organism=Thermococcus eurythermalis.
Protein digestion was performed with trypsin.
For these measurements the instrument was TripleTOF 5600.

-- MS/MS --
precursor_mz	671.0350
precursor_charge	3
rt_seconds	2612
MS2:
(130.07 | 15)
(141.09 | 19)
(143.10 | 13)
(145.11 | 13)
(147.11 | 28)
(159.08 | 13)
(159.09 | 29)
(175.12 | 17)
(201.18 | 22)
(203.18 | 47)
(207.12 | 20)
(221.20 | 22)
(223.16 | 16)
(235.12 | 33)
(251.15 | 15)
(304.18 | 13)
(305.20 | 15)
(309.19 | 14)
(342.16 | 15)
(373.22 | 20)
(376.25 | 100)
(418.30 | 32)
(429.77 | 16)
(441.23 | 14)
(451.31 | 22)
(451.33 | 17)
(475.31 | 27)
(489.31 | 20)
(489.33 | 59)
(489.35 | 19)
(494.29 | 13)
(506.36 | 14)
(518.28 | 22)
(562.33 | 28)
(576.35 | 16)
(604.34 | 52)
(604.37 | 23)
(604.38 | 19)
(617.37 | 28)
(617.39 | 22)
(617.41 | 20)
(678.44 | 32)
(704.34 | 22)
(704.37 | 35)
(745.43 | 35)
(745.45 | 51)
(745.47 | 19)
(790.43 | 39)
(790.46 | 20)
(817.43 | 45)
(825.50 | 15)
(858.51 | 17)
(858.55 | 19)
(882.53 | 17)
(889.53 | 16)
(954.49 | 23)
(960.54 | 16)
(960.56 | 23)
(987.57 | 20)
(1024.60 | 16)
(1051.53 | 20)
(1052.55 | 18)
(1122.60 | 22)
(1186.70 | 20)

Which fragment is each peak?
y1	175.12
y4	518.28
y6	704.37
y7	817.43
y8	954.49
y9	1051.53
y10	1122.60
b1	418.30
b2	475.31
b3	604.37
b4	790.43
b5	889.53
b6	960.54
a3	576.35

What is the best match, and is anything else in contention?
[iTRAQ8plex]-LGEWVAPHIADETLR, probability 0.99

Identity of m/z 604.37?
m/z 604.37 corresponds to b3, i.e. the first 3 residues (LGE), charge 1+.